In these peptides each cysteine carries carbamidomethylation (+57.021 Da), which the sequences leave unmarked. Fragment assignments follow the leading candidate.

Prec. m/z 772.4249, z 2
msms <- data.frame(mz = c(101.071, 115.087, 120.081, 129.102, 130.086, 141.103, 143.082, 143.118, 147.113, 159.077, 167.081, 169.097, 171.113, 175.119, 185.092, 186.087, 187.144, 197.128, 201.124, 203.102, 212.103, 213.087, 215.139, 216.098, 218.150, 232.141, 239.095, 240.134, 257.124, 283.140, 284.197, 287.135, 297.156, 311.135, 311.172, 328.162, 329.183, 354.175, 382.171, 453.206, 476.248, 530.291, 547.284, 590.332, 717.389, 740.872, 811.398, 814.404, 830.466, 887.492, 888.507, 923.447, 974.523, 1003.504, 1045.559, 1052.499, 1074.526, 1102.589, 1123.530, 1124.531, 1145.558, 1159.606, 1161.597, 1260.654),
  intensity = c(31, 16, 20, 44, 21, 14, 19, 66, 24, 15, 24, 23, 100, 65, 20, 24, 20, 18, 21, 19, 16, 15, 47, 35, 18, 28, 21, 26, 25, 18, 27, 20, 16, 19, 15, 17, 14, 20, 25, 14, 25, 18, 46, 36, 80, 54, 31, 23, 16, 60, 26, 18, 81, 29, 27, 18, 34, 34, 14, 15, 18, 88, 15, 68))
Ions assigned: a2 (143.118), TG internal (159.077), b2 (171.113), y1 (175.119), GGA internal (186.087), IT-CO internal (187.144), IT-H2O internal (197.128), IT internal (215.139), TGG internal (216.098), b3 (284.197), y2-NH3 (287.135), ITGG internal (329.183), y4 (476.248), y5 (547.284), y7 (717.389), y8 (830.466), y9 (887.492), y10 (974.523), y11 (1045.559), y12 (1102.589), y13 (1159.606), y14 (1260.654)
Peptide: AVITGGASGLGLATAER
Conf.: 99%
Mods: none
Theoretical neutral mass: 1542.8366 Da
Precursor mass error: -0.9 ppm
Source protein: 3-hydroxyacyl-CoA dehydrogenase type-2 (HSD17B10, Q99714)
Protein positions: 13-29
Species: Homo sapiens
Residues whose order the peaks leave open: A1-V2, G11-L12, T14-E16

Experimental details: The sample originates from Homo sapiens. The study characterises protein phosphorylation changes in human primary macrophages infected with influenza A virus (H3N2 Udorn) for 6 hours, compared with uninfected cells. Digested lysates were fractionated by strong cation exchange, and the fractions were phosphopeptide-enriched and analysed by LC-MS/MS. The sample: material: primary macrophages; treatment: influenza A virus infection (H3N2 Udorn); time: 6 h; extract: phosphopeptide enrichment (iron affinity); method: Q Exactive positive DDA top10 HCD, 110 min gradient. Fragmentation: HCD.